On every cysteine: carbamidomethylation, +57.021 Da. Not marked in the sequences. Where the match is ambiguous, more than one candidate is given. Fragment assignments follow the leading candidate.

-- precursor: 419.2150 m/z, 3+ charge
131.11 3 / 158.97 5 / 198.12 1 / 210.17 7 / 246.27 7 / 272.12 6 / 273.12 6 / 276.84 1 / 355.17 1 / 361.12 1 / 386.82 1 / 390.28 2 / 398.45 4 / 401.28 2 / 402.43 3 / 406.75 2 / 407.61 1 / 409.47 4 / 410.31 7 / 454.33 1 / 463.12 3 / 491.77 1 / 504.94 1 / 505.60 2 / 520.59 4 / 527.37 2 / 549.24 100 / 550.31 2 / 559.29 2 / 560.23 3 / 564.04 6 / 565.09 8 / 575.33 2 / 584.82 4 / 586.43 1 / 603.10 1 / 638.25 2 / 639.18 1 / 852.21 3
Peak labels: 246.27 (y2 +AR); 549.24 (y10^2); 584.82 (y11^2 +A); 158.97 (b2 +SA); 131.11 (a2)
Suggested sequence: SAGN[+0.9840]EPIPKDAR
Est. probability: 98%
Molecular formula: C52H86N16O20
Precursor error: +2.2 ppm
Bond coverage: 3 of 11
Order not fixed by the main ion series: G3-D10, A11-R12

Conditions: Protease: trypsin. Fragment spectra were generated by CID and measured on LTQ Orbitrap. The fragment scans are low resolution (about ±0.5 m/z).